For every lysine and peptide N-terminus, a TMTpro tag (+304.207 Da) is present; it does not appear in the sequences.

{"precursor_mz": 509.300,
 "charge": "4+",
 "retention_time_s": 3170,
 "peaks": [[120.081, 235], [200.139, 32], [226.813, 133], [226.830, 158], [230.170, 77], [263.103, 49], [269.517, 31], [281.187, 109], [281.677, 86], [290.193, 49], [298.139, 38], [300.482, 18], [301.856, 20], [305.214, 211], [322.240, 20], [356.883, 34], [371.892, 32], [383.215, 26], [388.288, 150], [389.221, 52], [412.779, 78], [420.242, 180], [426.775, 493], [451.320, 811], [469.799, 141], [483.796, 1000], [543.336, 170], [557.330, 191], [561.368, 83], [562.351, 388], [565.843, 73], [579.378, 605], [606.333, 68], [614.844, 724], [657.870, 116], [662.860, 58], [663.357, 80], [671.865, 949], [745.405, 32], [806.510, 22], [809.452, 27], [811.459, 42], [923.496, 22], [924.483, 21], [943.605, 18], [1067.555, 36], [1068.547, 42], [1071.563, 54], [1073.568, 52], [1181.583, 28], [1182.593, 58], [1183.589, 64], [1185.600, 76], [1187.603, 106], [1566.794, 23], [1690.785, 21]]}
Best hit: DKNFDNIQK
Conf.: 0.99
Modified residues: only the fixed ones
Formula: C72[13C]21H151N17[15N]6O26
Theoretical neutral mass: 2033.1727 Da
Intensity explained: 74%
Bonds covered: 8 of 8
Neutral mass: 2033.171 Da
Residues whose order the peaks leave open: none
Interpreted peaks: b3++ 483.796, b6++ 671.865, y1+ 451.320, b5++ 614.844, y2+ 579.378, b2++ 426.775, y2-NH3+ 562.351, imm. F 120.081, whole tag 305.214, b4++ 557.330, b1+ 420.242, y2-NH3++ 281.677, y2-H2O+ 561.368, b6-NH3++ 663.357, b5-NH3++ 606.333, b6-H2O++ 662.860, y2++ 290.193, int FD 263.103, int KNFD 809.452, y4+ 806.510

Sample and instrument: Proteins were proteolysed with trypsin. Which instrument? Orbitrap Fusion Lumos.